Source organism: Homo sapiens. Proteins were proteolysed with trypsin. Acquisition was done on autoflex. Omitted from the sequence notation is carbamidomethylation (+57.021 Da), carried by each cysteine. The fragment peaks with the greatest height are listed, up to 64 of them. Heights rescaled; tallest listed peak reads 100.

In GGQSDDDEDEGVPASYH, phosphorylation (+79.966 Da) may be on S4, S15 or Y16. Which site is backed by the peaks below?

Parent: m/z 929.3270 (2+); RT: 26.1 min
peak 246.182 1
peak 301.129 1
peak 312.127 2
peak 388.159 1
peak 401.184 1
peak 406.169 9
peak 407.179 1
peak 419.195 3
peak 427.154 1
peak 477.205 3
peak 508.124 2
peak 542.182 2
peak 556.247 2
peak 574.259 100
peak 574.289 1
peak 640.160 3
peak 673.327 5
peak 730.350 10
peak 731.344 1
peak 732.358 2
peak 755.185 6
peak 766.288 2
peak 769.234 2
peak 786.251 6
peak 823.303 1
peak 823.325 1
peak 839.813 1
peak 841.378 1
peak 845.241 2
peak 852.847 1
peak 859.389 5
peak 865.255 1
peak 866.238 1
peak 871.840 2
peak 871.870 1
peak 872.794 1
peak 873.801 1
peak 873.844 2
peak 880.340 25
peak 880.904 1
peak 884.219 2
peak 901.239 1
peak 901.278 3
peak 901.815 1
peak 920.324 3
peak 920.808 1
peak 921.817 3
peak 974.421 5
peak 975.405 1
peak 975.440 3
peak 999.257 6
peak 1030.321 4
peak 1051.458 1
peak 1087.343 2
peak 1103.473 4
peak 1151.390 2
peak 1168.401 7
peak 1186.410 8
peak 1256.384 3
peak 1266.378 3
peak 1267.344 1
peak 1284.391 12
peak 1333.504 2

ion(s): y5+ at 574.259, y7+ at 730.350 and b12+ at 1284.391 | fits: S4 | does not fit: S15. It is S4, and not Y16, that fits y5+ at 574.259, y7+ at 730.350 and b12+ at 1284.391. It sits on S4: GGQS(+79.97)DDDEDEGVPASYH.

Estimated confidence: 99%
Peak identities:
301.129 → y2-H2O+
312.127 → b4-H3PO4+
388.159 → y3-H2O+
406.169 → y3+
427.154 → b5-H3PO4+
477.205 → y4+
542.182 → b6-H3PO4+
556.247 → y5-H2O+
574.259 → y5+
640.160 → b6+
673.327 → y6+
730.350 → y7+
755.185 → b7+
786.251 → b8-H3PO4+
823.325 → y15-H3PO4++
841.378 → y8-H2O+
859.389 → y8+
880.340 → parent-H3PO4++
884.219 → b8+
901.278 → b9-H3PO4+
920.324 → parent-H2O++
920.808 → parent-NH3++
974.421 → y9+
999.257 → b9+
1030.321 → b10-H3PO4+
1087.343 → b11-H3PO4+
1103.473 → y10+
1186.410 → b12-H3PO4+
1256.384 → a12+
1266.378 → b12-H2O+
1267.344 → b12-NH3+
1284.391 → b12+
1333.504 → y12+